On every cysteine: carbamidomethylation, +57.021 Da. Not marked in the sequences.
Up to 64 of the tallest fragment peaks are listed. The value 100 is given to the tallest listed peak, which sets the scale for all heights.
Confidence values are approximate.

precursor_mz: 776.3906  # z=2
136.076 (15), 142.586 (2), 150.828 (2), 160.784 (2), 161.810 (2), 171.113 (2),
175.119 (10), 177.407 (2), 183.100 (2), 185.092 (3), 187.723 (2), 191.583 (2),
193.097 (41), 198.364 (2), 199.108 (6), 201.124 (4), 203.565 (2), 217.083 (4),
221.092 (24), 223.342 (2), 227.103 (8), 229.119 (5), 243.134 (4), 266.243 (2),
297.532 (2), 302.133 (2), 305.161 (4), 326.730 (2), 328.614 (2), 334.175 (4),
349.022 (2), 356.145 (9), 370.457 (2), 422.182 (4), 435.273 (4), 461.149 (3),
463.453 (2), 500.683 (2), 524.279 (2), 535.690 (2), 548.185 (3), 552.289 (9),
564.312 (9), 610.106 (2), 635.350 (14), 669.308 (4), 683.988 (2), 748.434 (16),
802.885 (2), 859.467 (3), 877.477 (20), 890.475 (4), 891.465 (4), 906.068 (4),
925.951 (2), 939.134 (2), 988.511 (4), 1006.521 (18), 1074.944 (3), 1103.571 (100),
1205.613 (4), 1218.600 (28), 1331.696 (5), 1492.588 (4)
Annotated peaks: 175.119 y1 +R; 435.273 y3 +IF; 564.312 y4 +E; 635.350 y5 +A; 748.434 y6 +L; 877.477 y7 +E; 1006.521 y8 +E; 1103.571 y9 +P; 552.289 y9++; 1218.600 y10 +D; 221.092 b2 +GY; 334.175 b3 +I; 305.161 y2-NH3; 859.467 y7-H2O; 988.511 y8-H2O; 193.097 a2; 199.108 int. PE-CO; 201.124 int. ID-CO; 227.103 int. PE; 229.119 int. ID; 243.134 int. EL; 356.145 int. PEE; 669.308 int. PEELAE; 136.076 immonium Y
Assignment: GYIDPEELAEIFR (99%)
Mods: none
Monoisotopic mass: 1550.7617 Da
Precursor mass error: +3.2 ppm
Explained intensity: 78%
Cleavages seen: 10 of 12
From protein: Troponin C, skeletal muscle (TNNC2, P02585)

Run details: The specimen is from Homo sapiens. Sample details: clinical group: histologically normal; time: adult; material: esophagus; extract: basic reversed-phase peptide fractionation; method: basic reversed-phase fractionation, LTQ Orbitrap Elite; fraction: 11. Acquired with HCD fragmentation.